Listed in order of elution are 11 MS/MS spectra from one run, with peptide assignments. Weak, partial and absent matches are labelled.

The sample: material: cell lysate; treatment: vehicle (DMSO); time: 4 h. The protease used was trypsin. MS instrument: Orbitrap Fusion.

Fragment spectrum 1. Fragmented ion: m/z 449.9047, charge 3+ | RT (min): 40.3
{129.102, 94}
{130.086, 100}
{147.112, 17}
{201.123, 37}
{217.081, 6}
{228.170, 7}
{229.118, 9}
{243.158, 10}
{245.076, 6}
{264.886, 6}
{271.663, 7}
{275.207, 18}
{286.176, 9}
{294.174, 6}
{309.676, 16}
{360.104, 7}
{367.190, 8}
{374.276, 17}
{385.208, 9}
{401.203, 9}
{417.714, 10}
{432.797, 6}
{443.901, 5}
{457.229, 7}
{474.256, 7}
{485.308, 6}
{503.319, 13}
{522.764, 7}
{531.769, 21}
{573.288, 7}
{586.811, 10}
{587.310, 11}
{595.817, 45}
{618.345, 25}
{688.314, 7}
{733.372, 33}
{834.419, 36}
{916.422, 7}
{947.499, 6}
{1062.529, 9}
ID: VK(cm)DLTDDEVKK (confidence 50%); else another sequence or form (confidence 50%)
Measured neutral mass: 1346.692 Da
Peak annotations:
130.09: y1-NH3
129.10: y1-H2O
201.12: DL-CO internal
834.42: y7
733.37: y6
618.35: y5
531.77: y9++
275.21: y2
147.11: y1
374.28: y3
309.68: y5++
503.32: y4
243.16: y4-H2O++
417.71: y7++
229.12: DL internal
286.18: b2
1062.53: y9
401.20: b3
367.19: y6++
474.26: y8++
360.10: DDE internal
228.17: VK internal
522.76: y9-H2O++
485.31: y4-H2O
245.08: DE internal
947.50: y8
217.08: TD internal
443.90: precursor-H2O+++

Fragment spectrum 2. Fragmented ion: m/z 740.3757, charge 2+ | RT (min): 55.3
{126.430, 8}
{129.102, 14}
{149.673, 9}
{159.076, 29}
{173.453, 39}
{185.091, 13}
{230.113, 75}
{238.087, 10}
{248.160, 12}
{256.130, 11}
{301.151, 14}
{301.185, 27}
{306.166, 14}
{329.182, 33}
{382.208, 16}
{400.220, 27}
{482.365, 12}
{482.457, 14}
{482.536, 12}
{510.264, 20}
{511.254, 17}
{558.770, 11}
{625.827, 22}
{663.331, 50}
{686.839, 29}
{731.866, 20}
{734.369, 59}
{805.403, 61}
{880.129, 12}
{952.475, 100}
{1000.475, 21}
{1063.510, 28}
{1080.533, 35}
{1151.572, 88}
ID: TGAVAQFAAGGK(cm)DTK (confidence 70%); else another sequence or form (confidence 30%)
Measured neutral mass: 1478.737 Da
Peak annotations:
952.48: y9
1151.57: y11
230.11: b3
805.40: y8
734.37: y7
663.33: y6
1080.53: y10
329.18: b4
159.08: b2
1063.51: y10-NH3
400.22: b5
301.19: a4
625.83: y12++
510.26: b6-H2O
731.87: precursor-NH3++
511.25: b6-NH3
382.21: b5-H2O
301.15: GGK(cm) internal
129.10: y1-H2O
248.16: y2

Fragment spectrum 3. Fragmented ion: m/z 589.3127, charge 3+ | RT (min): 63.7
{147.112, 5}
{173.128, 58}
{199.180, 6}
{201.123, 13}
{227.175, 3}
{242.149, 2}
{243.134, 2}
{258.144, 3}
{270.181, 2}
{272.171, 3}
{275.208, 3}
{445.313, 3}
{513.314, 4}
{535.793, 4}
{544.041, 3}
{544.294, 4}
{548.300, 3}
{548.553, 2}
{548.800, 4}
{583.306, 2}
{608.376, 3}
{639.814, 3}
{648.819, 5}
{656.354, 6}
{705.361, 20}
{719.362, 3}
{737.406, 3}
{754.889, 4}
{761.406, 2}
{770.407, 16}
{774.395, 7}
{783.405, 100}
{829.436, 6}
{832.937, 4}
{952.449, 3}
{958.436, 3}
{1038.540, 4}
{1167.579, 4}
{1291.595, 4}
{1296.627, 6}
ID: TVGVIEEDK(cm)EYGIKK (confidence 75%); else another sequence or form (confidence 25%)
Measured neutral mass: 1764.916 Da
Peak annotations:
783.41: y13++
173.13: a2
705.36: y11++
201.12: b2
774.40: y13-H2O++
1296.63: y10
648.82: y10++
147.11: y1
832.94: y14++
1038.54: y8
1167.58: y9
754.89: y12++
275.21: y2
258.14: b3
608.38: y5
639.81: y10-H2O++
445.31: y4
583.31: precursor-H2O+++
243.13: IE internal
270.18: GVI internal

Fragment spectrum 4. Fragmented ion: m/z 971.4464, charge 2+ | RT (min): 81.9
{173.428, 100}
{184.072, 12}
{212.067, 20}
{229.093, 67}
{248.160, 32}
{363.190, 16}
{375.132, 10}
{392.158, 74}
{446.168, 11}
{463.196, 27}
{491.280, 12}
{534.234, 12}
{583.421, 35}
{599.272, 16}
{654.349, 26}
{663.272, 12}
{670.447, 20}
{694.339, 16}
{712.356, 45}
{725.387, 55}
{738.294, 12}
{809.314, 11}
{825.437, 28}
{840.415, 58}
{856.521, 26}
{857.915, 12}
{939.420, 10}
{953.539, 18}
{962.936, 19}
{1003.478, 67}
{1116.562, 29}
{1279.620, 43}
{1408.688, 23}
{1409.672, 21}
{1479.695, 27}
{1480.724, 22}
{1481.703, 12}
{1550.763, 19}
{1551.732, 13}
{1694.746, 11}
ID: NNYAAEYIYN(deam)AYKDTK (confidence 99%)
Modifications: deamidation on N10; Calculated mass: 1940.8792 Da; Measured neutral mass: 1940.878 Da; Order taken from the database: T15-K16
Peak annotations:
392.16: b3
229.09: b2
1003.48: y8
840.42: y7
725.39: y6
1279.62: y10
248.16: y2
1116.56: y9
463.20: b4
1479.70: y12
654.35: y5
1408.69: y11
212.07: b2-NH3
962.94: precursor-NH3++
1550.76: y13
363.19: y3
663.27: b6
491.28: y4
534.23: b5
1694.75: b14
809.31: b7-NH3
446.17: b4-NH3
939.42: b8
375.13: b3-NH3

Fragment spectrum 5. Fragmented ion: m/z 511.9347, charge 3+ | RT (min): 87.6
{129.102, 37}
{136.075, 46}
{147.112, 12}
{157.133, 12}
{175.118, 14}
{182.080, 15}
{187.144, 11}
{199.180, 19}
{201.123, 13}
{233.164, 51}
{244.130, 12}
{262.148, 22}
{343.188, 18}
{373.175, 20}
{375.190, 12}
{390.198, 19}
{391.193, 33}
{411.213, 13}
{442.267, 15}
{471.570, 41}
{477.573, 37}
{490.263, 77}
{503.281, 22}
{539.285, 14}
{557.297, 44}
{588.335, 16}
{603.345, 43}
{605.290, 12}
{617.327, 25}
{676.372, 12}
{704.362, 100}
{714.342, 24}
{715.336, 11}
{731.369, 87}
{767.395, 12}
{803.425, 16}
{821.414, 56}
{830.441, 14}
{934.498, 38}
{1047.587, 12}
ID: KDVVDFVNNIQS(fo)K (confidence 90%)
Modifications: formylation on S12; Calculated mass: 1532.7835 Da; Measured neutral mass: 1532.782 Da; Order taken from the database: K1-D2, Q11-S12
Peak annotations:
704.36: b6
731.37: y6
557.30: b5
129.10: y1-H2O
617.33: y5
714.34: y6-NH3
503.28: y4
373.18: y3-NH3
390.20: y3
803.43: b7
442.27: b4
539.29: b5-H2O
830.44: y7
676.37: a6
147.11: y1
767.40: precursor++
244.13: b2

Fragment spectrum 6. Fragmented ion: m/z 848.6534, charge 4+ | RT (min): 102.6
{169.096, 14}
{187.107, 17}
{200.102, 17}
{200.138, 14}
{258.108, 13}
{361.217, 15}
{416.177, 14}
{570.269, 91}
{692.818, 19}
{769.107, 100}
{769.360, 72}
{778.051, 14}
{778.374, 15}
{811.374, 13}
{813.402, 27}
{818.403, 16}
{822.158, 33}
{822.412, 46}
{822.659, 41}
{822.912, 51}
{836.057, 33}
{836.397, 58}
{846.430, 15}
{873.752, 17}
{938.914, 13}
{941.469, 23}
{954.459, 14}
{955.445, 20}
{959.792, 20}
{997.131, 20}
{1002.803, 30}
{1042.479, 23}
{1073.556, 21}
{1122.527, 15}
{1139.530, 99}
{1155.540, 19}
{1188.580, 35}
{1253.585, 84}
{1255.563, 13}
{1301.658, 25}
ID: VSAQEGNSLPVSAFKDYVDGSTPSGSSAYEK(cm)R (confidence 40%); else another sequence or form (confidence 60%)
Measured neutral mass: 3390.584 Da
Peak annotations:
1139.53: y10
570.27: y10++
1253.59: y23++
836.40: y23+++ M+1
836.06: y23+++
1002.80: y28+++
1042.48: y9
959.79: y27+++
955.45: y8
1155.54: y21++
692.82: y13++
187.11: b2
873.75: y24+++
200.10: AQ internal
361.22: y2
169.10: b2-H2O
416.18: SAQE internal
938.91: y17++
258.11: QE internal

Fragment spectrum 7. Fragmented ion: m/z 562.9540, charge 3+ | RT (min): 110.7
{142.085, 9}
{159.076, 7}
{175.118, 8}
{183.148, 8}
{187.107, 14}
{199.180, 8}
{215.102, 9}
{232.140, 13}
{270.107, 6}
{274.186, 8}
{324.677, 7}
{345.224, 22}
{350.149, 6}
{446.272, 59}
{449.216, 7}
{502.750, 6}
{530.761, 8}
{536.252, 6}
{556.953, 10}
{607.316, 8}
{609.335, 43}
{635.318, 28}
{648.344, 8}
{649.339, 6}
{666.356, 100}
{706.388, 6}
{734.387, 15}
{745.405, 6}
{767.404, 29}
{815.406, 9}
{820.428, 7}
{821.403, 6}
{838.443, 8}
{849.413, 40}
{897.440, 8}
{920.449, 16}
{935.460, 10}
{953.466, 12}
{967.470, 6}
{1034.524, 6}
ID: K(cm)WYVVDATGYTLGR (confidence 75%); else another sequence or form (confidence 25%)
Measured neutral mass: 1685.840 Da
Peak annotations:
666.36: y6
446.27: y4
609.34: y5
849.41: b6
767.40: y7
635.32: b4
345.22: y3
920.45: b7
734.39: b5
187.11: VD-CO internal
232.14: y2
953.47: y9
935.46: y9-H2O
556.95: precursor-H2O+++
215.10: VD internal
648.34: y6-H2O
175.12: y1
530.76: b9-H2O++
838.44: y8
820.43: y8-H2O
449.22: WYV internal
159.08: TG internal
324.68: y6-H2O++
350.15: WY internal
706.39: a5
536.25: b3
1034.52: y10-H2O

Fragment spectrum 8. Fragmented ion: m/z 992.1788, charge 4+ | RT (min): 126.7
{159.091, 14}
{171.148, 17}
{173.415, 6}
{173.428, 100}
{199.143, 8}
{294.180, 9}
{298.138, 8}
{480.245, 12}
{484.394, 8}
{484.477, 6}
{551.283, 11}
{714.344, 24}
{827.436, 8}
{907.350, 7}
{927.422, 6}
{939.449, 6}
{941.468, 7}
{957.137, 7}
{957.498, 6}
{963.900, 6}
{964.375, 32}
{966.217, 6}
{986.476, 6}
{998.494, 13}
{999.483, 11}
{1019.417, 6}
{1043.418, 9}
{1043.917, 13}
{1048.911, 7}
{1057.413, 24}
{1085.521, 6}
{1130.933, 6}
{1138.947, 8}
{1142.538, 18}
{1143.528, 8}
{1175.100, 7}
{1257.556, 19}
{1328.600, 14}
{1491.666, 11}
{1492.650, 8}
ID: VVAAEMLDRDRYDDDEDN(deam)WYYADGSGNIYAGEFK with an M+2 precursor (confidence 85%); else another sequence or form (confidence 15%)
Modifications: deamidation on N18; Calculated mass: 3962.6854 Da; Measured neutral mass: 3964.686 Da (M+2 peak); Order taken from the database: A3-Y20, G31-E32, F33-K34
Peak annotations:
714.34: y6
1257.56: y12
1142.54: y11
171.15: a2
159.09: Imm-W
1328.60: y13
998.49: y9
480.25: y4
551.28: y5
1491.67: y14
294.18: y2
827.44: y7
199.14: b2
941.47: y8
1085.52: y10

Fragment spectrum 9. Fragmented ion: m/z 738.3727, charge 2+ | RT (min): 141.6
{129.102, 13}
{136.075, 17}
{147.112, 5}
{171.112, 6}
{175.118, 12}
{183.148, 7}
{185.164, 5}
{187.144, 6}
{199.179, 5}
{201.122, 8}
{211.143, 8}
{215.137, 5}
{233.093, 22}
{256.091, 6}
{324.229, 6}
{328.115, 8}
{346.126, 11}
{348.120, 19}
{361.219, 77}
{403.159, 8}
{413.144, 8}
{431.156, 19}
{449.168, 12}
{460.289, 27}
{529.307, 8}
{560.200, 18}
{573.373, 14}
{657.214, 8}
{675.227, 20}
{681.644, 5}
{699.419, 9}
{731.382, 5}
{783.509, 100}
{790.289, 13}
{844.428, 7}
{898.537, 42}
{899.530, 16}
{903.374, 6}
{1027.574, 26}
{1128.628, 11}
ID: (fo)-FGDTEDPLLVSVR (confidence 85%); else another sequence or form (confidence 15%)
Modifications: formylation on the N-terminus; Calculated mass: 1474.7304 Da; Measured neutral mass: 1474.731 Da; Order taken from the database: F1-G2, S11-V12
Peak annotations:
783.51: y7
361.22: y3
898.54: y8
460.29: y4
1027.57: y9
233.09: b2
675.23: b6-H2O
348.12: b3
431.16: b4-H2O
560.20: b5-H2O
573.37: y5
790.29: b7
449.17: b4
175.12: y1
346.13: DTE internal
1128.63: y10
328.12: DTE-H2O internal
211.14: PL internal
183.15: PL-CO internal
903.37: b8
324.23: PLL internal

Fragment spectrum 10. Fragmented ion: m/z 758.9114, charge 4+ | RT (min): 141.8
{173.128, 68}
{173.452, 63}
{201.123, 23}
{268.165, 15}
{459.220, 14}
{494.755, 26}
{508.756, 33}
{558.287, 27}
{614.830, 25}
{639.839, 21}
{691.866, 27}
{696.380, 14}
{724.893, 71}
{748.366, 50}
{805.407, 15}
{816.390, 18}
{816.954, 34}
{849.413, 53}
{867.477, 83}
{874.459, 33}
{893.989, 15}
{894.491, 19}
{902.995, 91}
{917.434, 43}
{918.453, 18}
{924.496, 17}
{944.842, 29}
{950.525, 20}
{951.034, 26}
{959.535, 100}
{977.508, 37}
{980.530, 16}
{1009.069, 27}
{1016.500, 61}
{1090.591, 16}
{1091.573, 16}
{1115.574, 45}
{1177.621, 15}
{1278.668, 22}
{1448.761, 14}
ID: SLGSN(deam)NKTNVVLATLAGLTSLKTPEEFAR (confidence 60%); else SLGSNNKTN(deam)VVLATLAGLTSLKTPEEFAR (confidence 15%); else SLGSNN(deam)KTNVVLATLAGLTSLKTPEEFAR (confidence 15%)
Measured neutral mass: 3031.616 Da
Peak annotations, taking the likeliest candidate:
959.54: y18++
903.00: y17++
867.48: y16++
724.89: y13++
173.13: a2
1016.50: b10
849.41: y7
748.37: y6
1115.57: b11
917.43: b9
977.51: y8
816.95: y15++
508.76: b10++
944.84: y27+++
558.29: b11++
1009.07: y19++
691.87: b14-H2O++
951.03: y18-H2O++ M+1
614.83: b12++
201.12: b2
1278.67: y11
639.84: y11++
950.53: y18-H2O++
894.49: y17-H2O++ M+1
1090.59: y9
1177.62: y10
893.99: y17-H2O++
696.38: y12++
459.22: b9++

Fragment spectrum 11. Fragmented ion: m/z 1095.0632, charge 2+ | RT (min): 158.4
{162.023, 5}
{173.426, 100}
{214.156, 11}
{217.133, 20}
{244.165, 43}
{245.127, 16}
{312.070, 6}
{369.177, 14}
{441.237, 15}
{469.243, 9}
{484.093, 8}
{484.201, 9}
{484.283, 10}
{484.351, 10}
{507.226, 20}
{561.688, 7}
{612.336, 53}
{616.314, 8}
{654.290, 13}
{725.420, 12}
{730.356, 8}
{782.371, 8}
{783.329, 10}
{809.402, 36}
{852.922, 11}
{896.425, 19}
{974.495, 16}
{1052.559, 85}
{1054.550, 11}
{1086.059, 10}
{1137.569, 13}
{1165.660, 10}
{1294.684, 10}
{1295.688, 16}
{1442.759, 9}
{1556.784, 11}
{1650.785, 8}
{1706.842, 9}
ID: QLPFFN(deam)FEIPTELPGVDPK (confidence 75%); else another sequence or form (confidence 25%)
Measured neutral mass: 2188.112 Da
Peak annotations:
1052.56: y10
612.34: y6
244.17: y2
507.23: PFFN(deam) internal
217.13: PF-CO internal
245.13: PF internal
974.50: y17++
1295.69: y12 M+1
441.24: y4-NH3
369.18: PGVD internal
654.29: PFFN(deam)F internal
1137.57: b9
725.42: y7
214.16: a2
1556.78: y14
1165.66: y11
1294.68: y12
1086.06: precursor-H2O++
469.24: b4-NH3
730.36: b6-H2O
616.31: b5-NH3